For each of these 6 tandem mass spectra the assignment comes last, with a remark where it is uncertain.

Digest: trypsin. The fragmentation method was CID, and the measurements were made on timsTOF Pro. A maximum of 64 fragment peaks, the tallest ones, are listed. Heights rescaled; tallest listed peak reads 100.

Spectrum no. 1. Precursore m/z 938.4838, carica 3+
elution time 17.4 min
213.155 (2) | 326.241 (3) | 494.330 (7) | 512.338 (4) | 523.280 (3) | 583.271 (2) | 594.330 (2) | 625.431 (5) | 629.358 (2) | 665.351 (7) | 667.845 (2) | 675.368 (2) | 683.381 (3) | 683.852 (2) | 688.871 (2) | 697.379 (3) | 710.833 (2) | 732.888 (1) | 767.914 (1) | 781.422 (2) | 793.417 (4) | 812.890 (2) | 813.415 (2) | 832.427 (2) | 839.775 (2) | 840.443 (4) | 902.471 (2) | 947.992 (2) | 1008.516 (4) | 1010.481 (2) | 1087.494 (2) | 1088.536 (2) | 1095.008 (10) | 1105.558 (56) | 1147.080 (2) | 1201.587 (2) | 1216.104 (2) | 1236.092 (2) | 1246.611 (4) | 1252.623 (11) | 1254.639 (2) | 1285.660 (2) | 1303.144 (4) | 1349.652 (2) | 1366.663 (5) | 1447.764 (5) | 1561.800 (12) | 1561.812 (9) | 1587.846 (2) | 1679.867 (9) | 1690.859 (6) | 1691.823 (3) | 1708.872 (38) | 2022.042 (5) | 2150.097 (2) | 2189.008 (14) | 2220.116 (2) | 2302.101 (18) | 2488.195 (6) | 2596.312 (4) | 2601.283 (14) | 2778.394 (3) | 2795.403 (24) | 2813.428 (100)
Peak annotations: 523.280 (y5); 594.330 (y6 +A); 665.351 (y7 +A); 793.417 (y8 +Q); 1008.516 (y10 +SQ); 1105.558 (y11 +P); 1252.623 (y12 +F); 1366.663 (y13 +N); 683.852 (y13(2+)); 2189.008 (y22); 1095.008 (y22(2+)); 2302.101 (y23 +L); 2488.195 (y25 +SV); 2601.283 (y26 +L); 326.241 (b3 +VLL); 512.338 (b5 +SV); 625.431 (b6 +L); 688.871 (b14(2+)); 1447.764 (b15 +A); 1561.812 (b16 +N); 781.422 (b16(2+)); 1708.872 (b17 +F); 2220.116 (b22); 2596.312 (b26); 1088.536 (y11-NH3); 1349.652 (y13-NH3); 710.833 (y14-NH3(2+)); 812.890 (y16-NH3(2+)); 1236.092 (y25-NH3(2+)); 494.330 (b5-H2O); 1690.859 (b17-H2O); 1691.823 (b17-NH3); 1216.104 (b25-H2O(2+)); 2813.428 (precursor)
Best match: VLLSVLGN[Ammonia-loss]HQGAGFANFPSQQAASAFAK - very weak, 30%; alternatively VLLSVLGNHQ[Ammonia-loss]GAGFANFPSQQAASAFAK - very weak, 15%; alternatively VLLSVLGNHQGAGFAN[Ammonia-loss]FPSQQAASAFAK - very weak, 10%; alternatively other - weak, 45%

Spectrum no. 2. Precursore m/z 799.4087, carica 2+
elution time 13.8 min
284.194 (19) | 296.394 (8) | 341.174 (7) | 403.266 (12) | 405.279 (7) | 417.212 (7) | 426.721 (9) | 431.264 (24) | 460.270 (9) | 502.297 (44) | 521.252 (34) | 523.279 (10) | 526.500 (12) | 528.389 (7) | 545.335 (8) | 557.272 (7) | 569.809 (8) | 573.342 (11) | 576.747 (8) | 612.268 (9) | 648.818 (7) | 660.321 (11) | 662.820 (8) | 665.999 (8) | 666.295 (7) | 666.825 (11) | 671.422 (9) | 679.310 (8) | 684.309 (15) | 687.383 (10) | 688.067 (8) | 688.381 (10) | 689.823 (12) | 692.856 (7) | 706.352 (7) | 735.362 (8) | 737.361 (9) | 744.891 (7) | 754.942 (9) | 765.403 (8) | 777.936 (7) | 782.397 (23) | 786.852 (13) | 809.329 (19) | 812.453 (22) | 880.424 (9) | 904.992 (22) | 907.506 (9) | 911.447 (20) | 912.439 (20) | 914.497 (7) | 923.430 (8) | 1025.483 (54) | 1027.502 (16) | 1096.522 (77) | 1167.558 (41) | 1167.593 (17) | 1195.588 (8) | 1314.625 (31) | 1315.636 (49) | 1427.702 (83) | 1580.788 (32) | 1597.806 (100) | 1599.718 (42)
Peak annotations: 521.252 (y5); 684.309 (y6 +Y); 911.447 (y8 +IN); 1025.483 (y9 +N); 1096.522 (y10 +A); 1167.558 (y11 +A); 1314.625 (y12 +F); 1427.702 (y13 +I); 284.194 (b3 +AVI); 431.264 (b4 +F); 502.297 (b5 +A); 573.342 (b6 +A); 687.383 (b7 +N); 914.497 (b9 +IN); 666.295 (y6-H2O); 648.818 (y12-H2O(2+)); 403.266 (a4); 1597.806 (precursor); 1315.636 (y12 isotope)
Best match: AVIFAANINYDTGTK - very strong, 99%
Elemental formula: C72H112N18O23 | Mass error: -7.5 ppm | Bonds covered: 8 of 14

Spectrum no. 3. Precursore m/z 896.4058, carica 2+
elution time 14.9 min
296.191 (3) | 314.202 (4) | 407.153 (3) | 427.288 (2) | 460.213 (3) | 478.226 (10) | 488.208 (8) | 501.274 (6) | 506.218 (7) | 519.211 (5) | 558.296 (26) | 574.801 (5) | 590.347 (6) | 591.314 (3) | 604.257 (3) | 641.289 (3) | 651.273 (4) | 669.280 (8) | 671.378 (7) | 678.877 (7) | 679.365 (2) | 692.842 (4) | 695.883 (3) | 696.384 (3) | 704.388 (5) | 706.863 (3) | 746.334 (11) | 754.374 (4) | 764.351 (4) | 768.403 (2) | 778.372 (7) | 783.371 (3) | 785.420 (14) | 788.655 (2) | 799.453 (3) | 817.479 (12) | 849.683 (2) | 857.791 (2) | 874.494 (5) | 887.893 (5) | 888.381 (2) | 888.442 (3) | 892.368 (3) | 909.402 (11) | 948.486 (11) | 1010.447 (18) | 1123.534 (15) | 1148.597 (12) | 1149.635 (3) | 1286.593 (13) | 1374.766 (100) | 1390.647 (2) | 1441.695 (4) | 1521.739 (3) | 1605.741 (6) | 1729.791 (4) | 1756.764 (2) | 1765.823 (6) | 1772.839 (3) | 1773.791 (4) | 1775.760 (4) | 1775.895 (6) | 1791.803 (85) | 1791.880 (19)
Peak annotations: 519.211 (y5); 746.334 (y7 +NL); 909.402 (y8 +Y); 1010.447 (y9 +T); 1123.534 (y10 +L); 1286.593 (y11 +Y); 1605.741 (y14 +YGV); 407.153 (b4); 506.218 (b5 +V); 669.280 (b6 +Y); 892.368 (y8-NH3); 488.208 (b5-H2O); 651.273 (b6-H2O); 764.351 (b7-H2O); 478.226 (a5); 641.289 (a6); 887.893 (precursor-NH3(2+)); 1791.803 (precursor)
Best match: EGYGVYLTYNLDGGDR - very strong, 99%
Elemental formula: C79H114N20O28 | Mass error: -7.9 ppm | Bonds covered: 8 of 15

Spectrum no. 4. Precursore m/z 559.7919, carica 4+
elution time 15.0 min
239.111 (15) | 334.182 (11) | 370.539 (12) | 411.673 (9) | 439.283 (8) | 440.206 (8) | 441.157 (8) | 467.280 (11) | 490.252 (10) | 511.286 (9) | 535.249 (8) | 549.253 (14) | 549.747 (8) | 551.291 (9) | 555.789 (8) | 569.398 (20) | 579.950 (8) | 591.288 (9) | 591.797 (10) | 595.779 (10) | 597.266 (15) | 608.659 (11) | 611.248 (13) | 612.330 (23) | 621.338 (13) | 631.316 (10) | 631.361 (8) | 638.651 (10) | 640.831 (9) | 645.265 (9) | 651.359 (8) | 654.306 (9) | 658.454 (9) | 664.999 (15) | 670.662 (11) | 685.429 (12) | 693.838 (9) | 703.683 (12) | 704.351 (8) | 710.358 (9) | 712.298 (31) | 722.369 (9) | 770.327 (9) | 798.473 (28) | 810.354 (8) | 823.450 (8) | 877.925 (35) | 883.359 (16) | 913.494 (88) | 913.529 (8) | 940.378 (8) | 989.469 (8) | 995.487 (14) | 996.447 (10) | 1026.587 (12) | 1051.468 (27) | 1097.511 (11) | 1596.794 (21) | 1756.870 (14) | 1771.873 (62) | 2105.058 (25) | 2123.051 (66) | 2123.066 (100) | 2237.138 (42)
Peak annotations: 913.494 (y8); 1026.587 (y9 +I); 710.358 (y12(2+) +MDF); 631.361 (y6-NH3); 595.779 (b10-H2O(2+))
Best match: MKAHSFLMDFIHQVGLFGR picked at isotope +2 - weak, 40%; alternatively other - weak, 60%

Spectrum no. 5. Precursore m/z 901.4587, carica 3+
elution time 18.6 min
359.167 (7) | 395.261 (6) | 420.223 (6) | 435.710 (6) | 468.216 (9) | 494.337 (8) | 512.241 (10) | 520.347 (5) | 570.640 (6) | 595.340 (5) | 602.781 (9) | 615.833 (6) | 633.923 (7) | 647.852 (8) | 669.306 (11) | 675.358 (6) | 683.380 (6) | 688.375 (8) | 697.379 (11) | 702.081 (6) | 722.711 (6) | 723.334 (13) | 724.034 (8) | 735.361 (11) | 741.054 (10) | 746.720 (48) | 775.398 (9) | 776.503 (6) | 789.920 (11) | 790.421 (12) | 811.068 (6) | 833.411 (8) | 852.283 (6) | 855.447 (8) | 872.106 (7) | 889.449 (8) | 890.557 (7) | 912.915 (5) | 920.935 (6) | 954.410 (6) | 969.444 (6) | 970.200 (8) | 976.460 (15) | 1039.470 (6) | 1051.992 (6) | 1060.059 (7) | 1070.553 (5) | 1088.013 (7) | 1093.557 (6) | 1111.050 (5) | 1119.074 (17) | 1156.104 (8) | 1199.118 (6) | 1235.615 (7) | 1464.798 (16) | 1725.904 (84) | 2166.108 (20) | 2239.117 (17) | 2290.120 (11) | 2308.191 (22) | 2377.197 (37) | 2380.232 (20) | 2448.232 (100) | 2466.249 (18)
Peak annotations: 1039.470 (y21(2+)); 2290.120 (y23 +VL); 595.340 (b12(2+)); 697.379 (b14(2+) +GF); 1464.798 (b15 +A); 789.920 (b16(2+) +N); 1725.904 (b17 +F); 2166.108 (b21); 1119.074 (b22(2+) +A); 2308.191 (b23 +A); 2466.249 (b25 +SA); 395.261 (b4-H2O); 494.337 (b5-H2O); 688.375 (b14-H2O(2+)); 2377.197 (b24-H2O); 2448.232 (b25-H2O); 790.421 (b16(2+) isotope)
Best match: VLLSVLGNHQGAGFANFPSQQAASAFA - strong, 90%
Elemental formula: C122H184N34O36 | Mass error: -2.6 ppm | Bonds covered: 11 of 26

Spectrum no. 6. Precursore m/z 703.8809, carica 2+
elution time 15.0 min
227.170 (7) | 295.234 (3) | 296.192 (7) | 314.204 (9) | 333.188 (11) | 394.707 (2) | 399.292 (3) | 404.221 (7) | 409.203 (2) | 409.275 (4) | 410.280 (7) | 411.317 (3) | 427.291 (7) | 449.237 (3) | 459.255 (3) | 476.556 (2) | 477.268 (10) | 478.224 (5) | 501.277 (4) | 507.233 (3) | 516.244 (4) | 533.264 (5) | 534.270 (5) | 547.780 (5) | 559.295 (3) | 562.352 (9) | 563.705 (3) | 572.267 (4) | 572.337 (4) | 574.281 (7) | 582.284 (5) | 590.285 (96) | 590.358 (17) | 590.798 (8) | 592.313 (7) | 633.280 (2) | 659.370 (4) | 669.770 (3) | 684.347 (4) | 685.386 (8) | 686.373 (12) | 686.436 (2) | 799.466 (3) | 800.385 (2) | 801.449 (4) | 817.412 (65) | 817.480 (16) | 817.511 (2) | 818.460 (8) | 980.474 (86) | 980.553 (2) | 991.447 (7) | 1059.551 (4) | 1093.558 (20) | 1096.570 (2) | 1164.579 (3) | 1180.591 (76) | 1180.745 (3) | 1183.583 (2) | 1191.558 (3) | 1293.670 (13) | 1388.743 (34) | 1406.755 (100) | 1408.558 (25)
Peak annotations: 980.474 (y8); 1093.558 (y9 +L); 1180.591 (y10 +S); 590.798 (y10(2+)); 1293.670 (y11 +I); 314.204 (b3 +LIS); 427.291 (b4 +L); 582.284 (y10-NH3(2+)); 296.192 (b3-H2O); 409.275 (b4-H2O); 399.292 (a4); 1406.755 (precursor)
Best match: LISLM[Dioxidation]SGELQRK - very weak, 35%; alternatively other - moderate, 65%